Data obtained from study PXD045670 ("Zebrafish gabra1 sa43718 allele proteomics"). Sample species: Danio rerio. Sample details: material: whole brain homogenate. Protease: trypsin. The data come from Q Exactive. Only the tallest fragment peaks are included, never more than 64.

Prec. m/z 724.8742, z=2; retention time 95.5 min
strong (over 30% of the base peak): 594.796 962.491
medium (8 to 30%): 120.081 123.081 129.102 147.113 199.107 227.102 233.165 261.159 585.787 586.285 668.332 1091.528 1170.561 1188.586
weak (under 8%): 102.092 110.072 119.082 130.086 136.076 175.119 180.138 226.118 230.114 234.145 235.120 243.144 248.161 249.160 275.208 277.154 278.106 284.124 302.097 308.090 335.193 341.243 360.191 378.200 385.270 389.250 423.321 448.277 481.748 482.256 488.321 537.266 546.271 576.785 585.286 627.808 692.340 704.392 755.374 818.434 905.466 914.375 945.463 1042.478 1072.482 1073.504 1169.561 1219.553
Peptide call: LFPEGSNSEVNKK 99%
Modified residues: none; Chemical formula: C63H101N17O22; Calculated monoisotopic mass: 1447.7307 Da; Precursor error: +2.2 ppm; Intensity explained: 72%; Neutral mass: 1447.734 Da; Stretches of unproven order: S8-E9
Interpreted peaks:
- 120.08: imm(F)
- 129.10: y1-H2O
- 130.09: y1-NH3
- 147.11: y1
- 199.11: internal-PE-CO
- 227.10: internal-PE
- 233.17: a2
- 243.14: internal-NK
- 261.16: b2
- 275.21: y2
- 284.12: internal-PEG
- 389.25: y3
- 481.75: y9++
- 488.32: y4
- 537.27: y10-H2O++
- 546.27: y10++
- 585.79: y11-H2O++
- 586.29: y11-NH3++
- 594.80: y11++
- 668.33: y12++
- 704.39: y6
- 818.43: y7
- 905.47: y8
- 945.46: y9-NH3
- 962.49: y9
- 1042.48: b10-H2O
- 1091.53: y10
- 1170.56: y11-H2O
- 1188.59: y11